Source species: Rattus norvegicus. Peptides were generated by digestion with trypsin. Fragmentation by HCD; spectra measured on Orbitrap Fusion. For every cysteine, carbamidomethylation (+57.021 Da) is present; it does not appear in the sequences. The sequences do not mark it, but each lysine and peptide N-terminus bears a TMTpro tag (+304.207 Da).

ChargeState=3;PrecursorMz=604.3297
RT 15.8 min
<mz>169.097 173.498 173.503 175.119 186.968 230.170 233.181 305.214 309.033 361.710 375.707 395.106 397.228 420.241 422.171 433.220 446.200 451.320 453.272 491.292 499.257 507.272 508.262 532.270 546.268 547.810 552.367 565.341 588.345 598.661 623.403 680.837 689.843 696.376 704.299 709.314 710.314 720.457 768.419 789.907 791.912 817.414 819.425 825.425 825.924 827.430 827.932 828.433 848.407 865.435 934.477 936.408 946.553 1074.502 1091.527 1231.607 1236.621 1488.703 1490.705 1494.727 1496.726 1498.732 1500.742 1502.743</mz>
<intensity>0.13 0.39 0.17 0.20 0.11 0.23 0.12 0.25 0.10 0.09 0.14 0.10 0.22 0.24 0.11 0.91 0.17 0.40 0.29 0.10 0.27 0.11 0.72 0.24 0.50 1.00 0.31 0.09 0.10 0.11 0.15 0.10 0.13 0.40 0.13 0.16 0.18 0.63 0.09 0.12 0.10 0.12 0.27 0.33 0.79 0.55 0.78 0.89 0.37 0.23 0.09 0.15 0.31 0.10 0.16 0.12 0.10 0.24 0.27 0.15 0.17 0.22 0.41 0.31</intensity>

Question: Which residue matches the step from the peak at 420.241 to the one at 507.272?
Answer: The gap comes to 87.031. The residue that fits is serine (S), residue mass 87.032.

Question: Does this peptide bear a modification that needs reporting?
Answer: No, none.

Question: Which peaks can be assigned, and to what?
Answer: 451.32 [y1 +K] | 552.37 [y2 +T] | 623.40 [y3 +A] | 720.46 [y4 +P] | 946.55 [y6 +PE] | 696.38 [y10 2+] | 420.24 [b1 +D] | 507.27 [b2 +S] | 375.71 [b4 2+ +SR] | 865.44 [b5 +D] | 433.22 [b5 2+] | 1091.53 [b7 +PE] | 546.27 [b7 2+] | 680.84 [b10 2+ +PAT] | 848.41 [b5-NH3] | 1074.50 [b7-NH3] | 598.66 [parent-NH3 3+] | 446.20 [internal SSRD] | 305.21 [tag ion]

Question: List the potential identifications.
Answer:
1. DSSRDPEPATK: 99%

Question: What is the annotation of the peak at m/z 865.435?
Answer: m/z 865.435, ion b5, the first 5 residues (DSSRD), charge 1+.

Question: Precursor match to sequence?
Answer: Calculated m/z 604.3312 implies an error of -2.5 ppm.